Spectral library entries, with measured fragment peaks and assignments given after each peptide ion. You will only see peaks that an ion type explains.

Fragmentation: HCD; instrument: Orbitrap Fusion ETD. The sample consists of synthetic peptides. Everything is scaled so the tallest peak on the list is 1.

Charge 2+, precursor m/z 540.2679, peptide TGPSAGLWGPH
127.0862,0.04 int GP-CO
131.0816,0.06 a2
155.0821,0.05 int GP
156.0767,0.09 y1
157.0972,0.07 int PS-CO
159.0759,0.07 b2
167.0807,0.05 int PS-H2O
185.0919,0.11 int PS
224.1021,0.03 int GPS-H2O
235.1179,0.04 y2-H2O
238.1189,0.06 b3-H2O
242.1124,0.03 int GPS
253.1290,0.14 y2
256.1289,0.05 b3
310.1504,0.27 y3
313.1514,0.03 int GPSA
325.1487,0.05 b4-H2O
343.1599,0.02 b4
396.1842,0.08 b5-H2O
403.7020,0.03 y8-H2O++
414.1996,0.02 b5
426.2337,0.03 int PSAGL
452.2265,0.09 y9-H2O++
461.2319,1.00 y9++
480.7344,0.05 y10-H2O++
489.7443,0.12 y10++
496.2301,0.24 y4
531.2632,0.06 prec-H2O++
609.3116,0.09 y5
612.3087,0.03 int PSAGLW
666.3344,0.49 y6
737.3721,0.36 y7
806.3886,0.06 y8-H2O
824.4041,0.45 y8
921.4572,0.14 y9
978.4745,0.04 y10
Confidence: almost certain, 99%